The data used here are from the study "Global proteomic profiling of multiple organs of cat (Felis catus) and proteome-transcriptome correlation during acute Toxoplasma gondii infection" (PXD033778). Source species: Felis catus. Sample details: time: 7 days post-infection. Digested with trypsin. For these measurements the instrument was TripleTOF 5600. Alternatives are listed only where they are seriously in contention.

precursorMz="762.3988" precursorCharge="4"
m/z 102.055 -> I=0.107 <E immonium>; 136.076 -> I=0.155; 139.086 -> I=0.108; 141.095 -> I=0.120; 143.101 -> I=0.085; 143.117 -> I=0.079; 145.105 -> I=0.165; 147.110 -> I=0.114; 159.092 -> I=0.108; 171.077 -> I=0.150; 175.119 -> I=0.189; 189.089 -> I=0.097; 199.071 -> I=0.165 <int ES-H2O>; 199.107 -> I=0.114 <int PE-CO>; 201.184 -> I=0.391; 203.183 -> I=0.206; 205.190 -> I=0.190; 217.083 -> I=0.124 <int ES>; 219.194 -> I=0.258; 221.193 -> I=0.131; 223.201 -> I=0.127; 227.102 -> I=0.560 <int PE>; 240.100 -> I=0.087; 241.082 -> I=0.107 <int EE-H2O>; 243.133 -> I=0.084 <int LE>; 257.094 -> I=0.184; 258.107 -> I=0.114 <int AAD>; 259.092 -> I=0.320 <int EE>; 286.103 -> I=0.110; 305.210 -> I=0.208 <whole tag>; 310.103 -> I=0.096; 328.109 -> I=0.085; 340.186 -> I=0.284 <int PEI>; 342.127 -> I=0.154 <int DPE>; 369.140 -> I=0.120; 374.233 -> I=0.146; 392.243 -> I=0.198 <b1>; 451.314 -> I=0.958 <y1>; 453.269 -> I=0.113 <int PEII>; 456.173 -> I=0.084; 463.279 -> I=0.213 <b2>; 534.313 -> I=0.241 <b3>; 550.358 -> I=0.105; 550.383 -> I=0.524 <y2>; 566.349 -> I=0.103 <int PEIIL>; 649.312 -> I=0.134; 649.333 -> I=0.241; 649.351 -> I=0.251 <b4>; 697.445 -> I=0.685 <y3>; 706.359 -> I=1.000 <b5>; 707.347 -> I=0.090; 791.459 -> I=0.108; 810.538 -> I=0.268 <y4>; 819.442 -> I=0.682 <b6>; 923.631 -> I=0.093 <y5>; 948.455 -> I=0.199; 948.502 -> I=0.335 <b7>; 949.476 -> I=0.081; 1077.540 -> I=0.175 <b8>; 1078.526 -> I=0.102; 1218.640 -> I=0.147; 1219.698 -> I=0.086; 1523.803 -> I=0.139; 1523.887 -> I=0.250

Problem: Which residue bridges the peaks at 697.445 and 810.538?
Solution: The residue mass of leucine or isoleucine (L/I) is 113.084, which matches the gap of 113.093.

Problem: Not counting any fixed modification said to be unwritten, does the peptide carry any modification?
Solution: Yes, it has an iTRAQ 8-plex tag on the N-terminus and an iTRAQ 8-plex tag on K23.

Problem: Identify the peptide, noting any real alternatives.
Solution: (+304.21)-SAADGLEESESTSTDPEIILFVK(+304.21) - almost certain

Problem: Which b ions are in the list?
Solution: b1, b2, b3, b4, b5, b6, b7 and b8.

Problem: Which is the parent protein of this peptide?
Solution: Chloride intracellular channel protein (CLIC5, A0ABI7Z8C3), residues 185 to 207.

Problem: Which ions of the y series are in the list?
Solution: y1, y2, y3, y4 and y5.

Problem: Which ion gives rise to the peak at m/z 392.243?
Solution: The peak at m/z 392.243 is assigned to b1, which represents the first residue (S), charge 1+.